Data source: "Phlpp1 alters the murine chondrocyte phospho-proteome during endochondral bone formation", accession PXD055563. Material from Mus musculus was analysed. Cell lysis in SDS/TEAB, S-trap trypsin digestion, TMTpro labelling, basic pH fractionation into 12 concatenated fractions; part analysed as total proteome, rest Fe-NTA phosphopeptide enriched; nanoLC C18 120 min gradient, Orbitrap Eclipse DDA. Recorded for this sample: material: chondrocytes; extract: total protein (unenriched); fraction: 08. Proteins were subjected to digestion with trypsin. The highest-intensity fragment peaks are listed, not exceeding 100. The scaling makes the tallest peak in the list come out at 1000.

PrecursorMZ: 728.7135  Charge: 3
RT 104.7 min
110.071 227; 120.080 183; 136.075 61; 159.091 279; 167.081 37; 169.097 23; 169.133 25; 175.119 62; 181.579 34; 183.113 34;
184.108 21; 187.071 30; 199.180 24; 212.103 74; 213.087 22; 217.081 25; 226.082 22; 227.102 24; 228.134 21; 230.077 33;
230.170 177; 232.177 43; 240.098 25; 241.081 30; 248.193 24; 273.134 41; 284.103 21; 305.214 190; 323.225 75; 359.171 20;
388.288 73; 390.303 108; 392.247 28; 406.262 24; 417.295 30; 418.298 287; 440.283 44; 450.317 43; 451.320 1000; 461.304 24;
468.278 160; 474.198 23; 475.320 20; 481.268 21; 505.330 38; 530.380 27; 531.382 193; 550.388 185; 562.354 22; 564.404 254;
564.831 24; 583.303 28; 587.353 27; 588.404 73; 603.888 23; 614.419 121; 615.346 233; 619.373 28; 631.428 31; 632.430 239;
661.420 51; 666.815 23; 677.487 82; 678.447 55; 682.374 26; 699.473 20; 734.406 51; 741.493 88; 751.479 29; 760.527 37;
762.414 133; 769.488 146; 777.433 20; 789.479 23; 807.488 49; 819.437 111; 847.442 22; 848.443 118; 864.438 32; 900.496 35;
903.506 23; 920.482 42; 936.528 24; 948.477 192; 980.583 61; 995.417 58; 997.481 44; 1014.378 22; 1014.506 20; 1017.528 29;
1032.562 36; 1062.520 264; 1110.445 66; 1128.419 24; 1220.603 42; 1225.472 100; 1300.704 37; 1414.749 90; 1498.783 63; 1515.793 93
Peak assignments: 451.32 is y1; 159.09 is immonium W; 1062.52 is b6; 615.35 is b2; 948.48 is b5; 305.21 is intact tag; 550.39 is y2; 120.08 is immonium F; 468.28 is b1; 762.41 is b3; 819.44 is b4; 136.08 is immonium Y; 678.45 is y3; 661.42 is y3-17; 807.49 is y4; 440.28 is a1; 920.48 is a5; 587.35 is a2; 936.53 is y5; 789.48 is y4-18
Likeliest peptide: (tmtpro)-YFFGENWEEQVK(tmtpro) (99%)
PTMs: a TMTpro tag on the N-terminus and a TMTpro tag on K12
Elemental formula: C91[13C]14H148N18[15N]4O28
Precursor error: +0.1 ppm
Matched intensity: 42%
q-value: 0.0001
Source protein: Heme oxygenase 2 (Hmox2, O70252)
Organism: Mus musculus
Neutral mass: 2183.119 Da
Residues whose order the peaks leave open: none